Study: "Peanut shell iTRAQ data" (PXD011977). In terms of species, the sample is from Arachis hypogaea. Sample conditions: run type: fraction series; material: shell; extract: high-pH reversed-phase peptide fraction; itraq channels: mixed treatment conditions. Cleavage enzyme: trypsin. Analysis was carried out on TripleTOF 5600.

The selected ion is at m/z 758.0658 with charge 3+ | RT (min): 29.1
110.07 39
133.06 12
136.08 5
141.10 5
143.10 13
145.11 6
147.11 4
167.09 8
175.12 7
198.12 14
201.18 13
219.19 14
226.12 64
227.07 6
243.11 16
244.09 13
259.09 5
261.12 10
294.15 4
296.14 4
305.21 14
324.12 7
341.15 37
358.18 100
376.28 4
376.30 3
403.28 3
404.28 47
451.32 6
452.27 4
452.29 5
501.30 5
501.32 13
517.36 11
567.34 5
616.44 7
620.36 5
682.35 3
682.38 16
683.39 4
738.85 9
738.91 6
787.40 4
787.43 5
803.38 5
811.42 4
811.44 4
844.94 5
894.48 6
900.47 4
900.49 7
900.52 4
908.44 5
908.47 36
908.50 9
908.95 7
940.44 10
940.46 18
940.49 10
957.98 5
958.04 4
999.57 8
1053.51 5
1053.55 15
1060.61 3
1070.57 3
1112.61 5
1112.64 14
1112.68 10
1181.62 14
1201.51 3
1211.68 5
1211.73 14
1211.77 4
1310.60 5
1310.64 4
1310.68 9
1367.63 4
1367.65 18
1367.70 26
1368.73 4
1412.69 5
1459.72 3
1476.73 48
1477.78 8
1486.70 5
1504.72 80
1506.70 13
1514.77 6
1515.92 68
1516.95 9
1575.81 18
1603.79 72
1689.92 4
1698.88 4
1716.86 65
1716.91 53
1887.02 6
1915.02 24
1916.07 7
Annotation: {"110.07": "imm(H)", "133.06": "y1", "136.08": "imm(Y)", "198.12": "internal PQ-CO", "226.12": "internal PQ", "243.11": "y2-H2O", "244.09": "y2-NH3", "259.09": "internal EE", "261.12": "y2", "305.21": "whole tag", "341.15": "y3-NH3", "358.18": "y3", "376.28": "a1", "404.28": "b1", "567.34": "b2", "682.38": "b3", "787.40": "y14-NH3^2", "811.42": "b4", "908.47": "b13^2", "940.46": "b5", "1053.55": "b6", "1070.57": "b16^2", "1181.62": "b7", "1310.64": "b8", "1367.65": "b9", "1476.73": "a10", "1486.70": "b10-H2O", "1504.72": "b10", "1575.81": "a11", "1603.79": "b11", "1698.88": "b12-H2O", "1716.86": "b12", "1887.02": "a14", "1915.02": "b14"}
Candidates, best first:
- [iTRAQ8plex]-VYDEELQEGHVLVVPQN	99%
PTMs: an iTRAQ 8-plex tag on the N-terminus
Molecular formula: C94[13C]7H158N25[15N]O33
Mass error: +2.9 ppm
Matched intensity: 60%
Bonds covered: 16 of 16
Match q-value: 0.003
Precursor neutral mass: 2271.176 Da
Peptide ends: one end was not made by the enzyme